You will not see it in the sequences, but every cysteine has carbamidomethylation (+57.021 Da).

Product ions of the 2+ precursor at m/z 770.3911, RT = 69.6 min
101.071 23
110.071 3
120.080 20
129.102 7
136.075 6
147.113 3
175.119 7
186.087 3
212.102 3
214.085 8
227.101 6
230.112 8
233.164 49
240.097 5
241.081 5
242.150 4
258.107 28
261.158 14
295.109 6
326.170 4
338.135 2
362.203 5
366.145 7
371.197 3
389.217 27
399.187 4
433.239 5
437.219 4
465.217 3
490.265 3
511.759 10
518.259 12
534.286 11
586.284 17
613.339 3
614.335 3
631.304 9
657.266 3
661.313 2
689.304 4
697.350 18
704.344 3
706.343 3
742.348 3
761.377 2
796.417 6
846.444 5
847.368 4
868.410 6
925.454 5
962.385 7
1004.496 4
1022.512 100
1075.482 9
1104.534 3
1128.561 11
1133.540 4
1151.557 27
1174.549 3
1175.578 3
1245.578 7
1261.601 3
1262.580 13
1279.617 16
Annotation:
147.113: y1
362.203: y3
433.239: y4
534.286: y5
697.350: y6
796.417: y7
925.454: y8
1022.512: y9
511.759: y9 2+
1151.557: y10
1279.617: y11
261.158: b2
389.217: b3
518.259: b4
129.102: y1-H2O
1004.496: y9-H2O
1133.540: y10-H2O
1261.601: y11-H2O
1262.580: y11-NH3
631.304: y11-H2O 2+
233.164: a2
490.265: a4
761.377: p-H2O 2+
227.101: EP internal
230.112: QE-CO internal
240.097: QE-H2O internal
242.150: IQ internal
258.107: QE internal
326.170: PEV internal
661.313: PEVYTA internal
101.071: immonium Q
120.080: immonium F
136.075: immonium Y
Peptide candidates:
1. FIQEPEVYTASQK: 0.99
Modified residues: none
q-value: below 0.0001
Precursor neutral mass: 1538.768 Da
Order not fixed by the main ion series: F1-I2, S11-Q12

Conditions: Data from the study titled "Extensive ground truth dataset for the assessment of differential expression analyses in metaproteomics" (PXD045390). The protease used was trypsin. Mass spectrometer: Orbitrap Exploris 480. Fragmentation method: HCD.